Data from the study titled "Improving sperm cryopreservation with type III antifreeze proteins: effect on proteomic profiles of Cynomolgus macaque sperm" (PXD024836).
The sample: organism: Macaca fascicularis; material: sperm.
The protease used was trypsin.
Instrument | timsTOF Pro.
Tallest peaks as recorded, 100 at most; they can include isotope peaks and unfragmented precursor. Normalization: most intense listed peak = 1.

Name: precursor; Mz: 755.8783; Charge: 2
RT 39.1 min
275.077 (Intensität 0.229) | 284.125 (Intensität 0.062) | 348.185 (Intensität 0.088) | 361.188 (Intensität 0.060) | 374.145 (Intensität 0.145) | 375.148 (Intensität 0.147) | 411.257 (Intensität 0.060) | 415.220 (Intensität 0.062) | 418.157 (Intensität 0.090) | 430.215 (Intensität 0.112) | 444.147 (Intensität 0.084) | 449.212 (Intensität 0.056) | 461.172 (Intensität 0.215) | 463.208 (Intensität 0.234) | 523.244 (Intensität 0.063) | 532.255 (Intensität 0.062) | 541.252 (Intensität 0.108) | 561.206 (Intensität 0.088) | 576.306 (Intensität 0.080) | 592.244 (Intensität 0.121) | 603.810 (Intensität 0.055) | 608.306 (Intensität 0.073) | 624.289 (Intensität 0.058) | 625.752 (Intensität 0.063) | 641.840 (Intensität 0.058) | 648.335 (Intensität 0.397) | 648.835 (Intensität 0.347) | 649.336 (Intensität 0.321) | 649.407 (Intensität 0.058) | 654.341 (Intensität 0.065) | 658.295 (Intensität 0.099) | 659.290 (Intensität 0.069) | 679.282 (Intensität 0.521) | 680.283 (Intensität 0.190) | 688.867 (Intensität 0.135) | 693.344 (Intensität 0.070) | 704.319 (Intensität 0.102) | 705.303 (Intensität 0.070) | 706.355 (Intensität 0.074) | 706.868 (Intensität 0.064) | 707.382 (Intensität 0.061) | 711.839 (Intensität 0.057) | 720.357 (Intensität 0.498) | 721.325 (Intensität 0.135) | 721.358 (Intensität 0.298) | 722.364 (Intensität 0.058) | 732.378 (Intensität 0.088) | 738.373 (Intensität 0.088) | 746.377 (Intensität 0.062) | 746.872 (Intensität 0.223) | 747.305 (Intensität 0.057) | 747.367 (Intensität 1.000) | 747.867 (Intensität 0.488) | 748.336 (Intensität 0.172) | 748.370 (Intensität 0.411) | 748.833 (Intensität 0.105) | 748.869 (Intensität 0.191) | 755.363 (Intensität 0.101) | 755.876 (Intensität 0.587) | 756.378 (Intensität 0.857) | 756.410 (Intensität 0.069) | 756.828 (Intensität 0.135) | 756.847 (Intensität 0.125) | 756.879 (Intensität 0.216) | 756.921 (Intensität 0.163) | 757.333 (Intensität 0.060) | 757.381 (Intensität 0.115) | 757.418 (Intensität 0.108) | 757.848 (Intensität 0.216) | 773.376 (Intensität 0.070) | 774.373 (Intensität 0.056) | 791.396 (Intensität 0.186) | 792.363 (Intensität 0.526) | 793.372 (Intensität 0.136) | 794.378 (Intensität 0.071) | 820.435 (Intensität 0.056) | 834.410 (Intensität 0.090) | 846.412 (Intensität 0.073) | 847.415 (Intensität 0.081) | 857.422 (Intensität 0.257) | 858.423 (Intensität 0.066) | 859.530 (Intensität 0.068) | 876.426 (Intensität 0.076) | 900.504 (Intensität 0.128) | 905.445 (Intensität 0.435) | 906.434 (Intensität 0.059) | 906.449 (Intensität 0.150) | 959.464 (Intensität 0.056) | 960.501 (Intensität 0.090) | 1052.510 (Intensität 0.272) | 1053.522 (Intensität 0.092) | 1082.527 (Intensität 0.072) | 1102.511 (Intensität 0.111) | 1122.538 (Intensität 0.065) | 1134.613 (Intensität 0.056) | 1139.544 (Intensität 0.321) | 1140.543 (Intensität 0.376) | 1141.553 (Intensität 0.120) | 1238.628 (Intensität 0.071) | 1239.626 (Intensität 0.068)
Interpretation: QSPLDIHPDSFVR, 50% or anything else, 50%
Measured neutral mass: 1509.742 Da
Peaks accounted for: y6 = 720.357; y7 +H = 857.422; y11 2+ = 648.335; b5 = 541.252; b6 +I = 654.341; b7 +H = 791.396; b5-H2O = 523.244; b7-H2O = 773.376; precursor-H2O 2+ = 746.872; precursor-NH3 2+ = 747.367; precursor 2+ = 755.876; int. PLDIH = 576.306; y11 2+ 13C = 648.835; y11 2+ 13C2 = 649.336; y6 13C = 721.358; y6 13C2 = 722.364; precursor-NH3 2+ 13C = 747.867; precursor-NH3 2+ 13C2 = 748.370; precursor-NH3 2+ 13C3 = 748.869; precursor 2+ 13C = 756.378; b7-H2O 13C = 774.373; y7 13C = 858.423